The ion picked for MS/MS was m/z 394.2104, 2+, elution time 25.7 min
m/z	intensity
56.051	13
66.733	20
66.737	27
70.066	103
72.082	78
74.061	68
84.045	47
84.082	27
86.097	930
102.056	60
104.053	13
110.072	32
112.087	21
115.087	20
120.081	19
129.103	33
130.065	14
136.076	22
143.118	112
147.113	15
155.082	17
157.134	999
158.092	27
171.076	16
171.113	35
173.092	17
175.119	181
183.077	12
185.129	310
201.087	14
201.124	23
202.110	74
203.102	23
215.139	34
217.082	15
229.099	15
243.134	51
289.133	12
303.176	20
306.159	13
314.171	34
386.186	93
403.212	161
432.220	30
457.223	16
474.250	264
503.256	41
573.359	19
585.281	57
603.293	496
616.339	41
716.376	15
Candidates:
1. ALEAPMR [very strong, 99%]
Modifications: none; Monoisotopic mass: 786.4058 Da; Precursor mass error: +0.6 ppm; Intensity explained: 82%; Bond coverage: 6 of 6; Measured neutral mass: 786.406 Da; Order not shown by the fragments: none
Fragment matches:
immonium P: 70.066
immonium E-H2O: 84.045
immonium L/I: 86.097
immonium E: 102.056
immonium M: 104.053
immonium R-NH3: 112.087
a2: 157.134
y1-NH3: 158.092
EA-CO internal: 173.092
y1: 175.119
EA-H2O internal: 183.077
b2: 185.129
EA internal: 201.087
LE-CO internal: 215.139
PM internal: 229.099
LE internal: 243.134
y2-NH3: 289.133
y2: 306.159
b3: 314.171
y3-NH3: 386.186
y3: 403.212
y4-NH3: 457.223
y4: 474.250
y5-H2O: 585.281
y5: 603.293
y6: 716.376

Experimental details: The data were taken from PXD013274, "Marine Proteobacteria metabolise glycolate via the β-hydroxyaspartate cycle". Sample origin: Paracoccus denitrificans PD1222. The sample: strain: PD1222; material: cells; time: mid-exponential phase; extract: SDS lysate, tryptic peptides (SP3). The digesting enzyme was trypsin. The measurements were made on Q Exactive.